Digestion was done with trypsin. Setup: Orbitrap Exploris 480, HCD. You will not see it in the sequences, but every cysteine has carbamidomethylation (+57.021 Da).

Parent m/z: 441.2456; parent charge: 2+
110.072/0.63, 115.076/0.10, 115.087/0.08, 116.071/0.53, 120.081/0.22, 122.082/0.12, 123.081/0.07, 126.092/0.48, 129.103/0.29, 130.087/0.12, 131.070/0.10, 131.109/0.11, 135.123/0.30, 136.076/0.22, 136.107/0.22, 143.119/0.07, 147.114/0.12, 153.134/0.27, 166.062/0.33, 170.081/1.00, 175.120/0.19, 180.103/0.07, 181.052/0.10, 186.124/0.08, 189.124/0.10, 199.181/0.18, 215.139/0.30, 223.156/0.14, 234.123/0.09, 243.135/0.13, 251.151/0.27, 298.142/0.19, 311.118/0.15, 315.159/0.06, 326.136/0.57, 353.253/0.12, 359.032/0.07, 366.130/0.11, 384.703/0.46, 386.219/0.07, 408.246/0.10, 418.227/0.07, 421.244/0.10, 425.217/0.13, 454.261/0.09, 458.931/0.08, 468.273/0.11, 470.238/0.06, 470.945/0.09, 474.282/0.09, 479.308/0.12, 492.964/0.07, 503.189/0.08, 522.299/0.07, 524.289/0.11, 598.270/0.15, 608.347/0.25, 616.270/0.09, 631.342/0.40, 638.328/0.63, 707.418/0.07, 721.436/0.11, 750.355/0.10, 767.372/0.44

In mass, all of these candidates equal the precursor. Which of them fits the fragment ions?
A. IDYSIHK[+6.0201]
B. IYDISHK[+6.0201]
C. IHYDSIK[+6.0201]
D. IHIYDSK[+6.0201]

Candidate C, IHYDSIK[+6.0201]. The b and y ions that match come to 2 for A, 2 for B, 7 for C and 4 for D.

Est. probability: 0.99
Marked peaks: 110.07: immonium H; 384.70: y6++; 631.34: y5; 135.12: y1-H2O; 153.13: y1; 251.15: b2; 136.08: immonium Y; 136.11: y1-NH3; 598.27: b5-H2O; 223.16: a2; 353.25: y3; 468.27: y4; 366.13: int. YDS; 616.27: b5; 503.19: int. HYDS; 386.22: a3